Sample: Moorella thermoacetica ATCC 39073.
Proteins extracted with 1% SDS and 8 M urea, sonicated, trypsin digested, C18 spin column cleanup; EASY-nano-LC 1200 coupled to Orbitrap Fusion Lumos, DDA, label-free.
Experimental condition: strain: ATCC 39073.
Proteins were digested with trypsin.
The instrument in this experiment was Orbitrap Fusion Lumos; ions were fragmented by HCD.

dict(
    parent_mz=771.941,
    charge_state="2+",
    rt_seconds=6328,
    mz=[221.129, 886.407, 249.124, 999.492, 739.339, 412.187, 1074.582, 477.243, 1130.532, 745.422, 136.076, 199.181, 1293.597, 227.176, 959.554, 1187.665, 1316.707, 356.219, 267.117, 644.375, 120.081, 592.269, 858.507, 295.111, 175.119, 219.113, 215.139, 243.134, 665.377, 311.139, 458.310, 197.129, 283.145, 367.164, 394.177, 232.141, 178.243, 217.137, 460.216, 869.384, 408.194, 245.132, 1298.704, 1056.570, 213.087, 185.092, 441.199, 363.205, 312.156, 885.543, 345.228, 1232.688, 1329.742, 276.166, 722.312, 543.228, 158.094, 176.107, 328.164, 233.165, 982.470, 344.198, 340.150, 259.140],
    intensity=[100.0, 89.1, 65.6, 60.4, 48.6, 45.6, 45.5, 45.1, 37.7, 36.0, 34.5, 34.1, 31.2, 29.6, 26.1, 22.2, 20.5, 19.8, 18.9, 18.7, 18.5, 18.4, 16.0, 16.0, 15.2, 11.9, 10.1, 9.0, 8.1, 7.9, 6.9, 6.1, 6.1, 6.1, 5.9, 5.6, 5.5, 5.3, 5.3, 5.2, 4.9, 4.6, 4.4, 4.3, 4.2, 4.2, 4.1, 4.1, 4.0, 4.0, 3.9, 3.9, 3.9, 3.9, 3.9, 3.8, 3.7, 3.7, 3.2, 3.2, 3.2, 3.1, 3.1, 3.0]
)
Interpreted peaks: 175.119 y1 | 232.141 y2 | 345.228 y3 | 458.310 y4 | 644.375 y6 | 745.422 y7 | 858.507 y8 | 959.554 y9 | 1074.582 y10 | 1187.665 y11 | 1316.707 y12 | 227.176 b2 | 356.219 b3 | 158.094 y1-NH3 | 1056.570 y10-H2O | 1298.704 y12-H2O | 199.181 a2
Assignment: LLEIDTLTGEILGR (prob. 0.99)
Calculated monoisotopic mass: 1541.8665 Da
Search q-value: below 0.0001
Measured neutral mass: 1541.867 Da
Residues whose order the peaks leave open: G9-E10
Further peaks fit a co-eluting peptide: TFYMLFFDNSTR [z=2] - 249.124 b2 | 276.166 y2 | 412.187 b3 | 477.243 y4 | 543.228 b4 | 592.269 y5 | 739.339 y6 | 886.407 y7 | 999.492 y8 | 1130.532 y9 | 1293.597 y10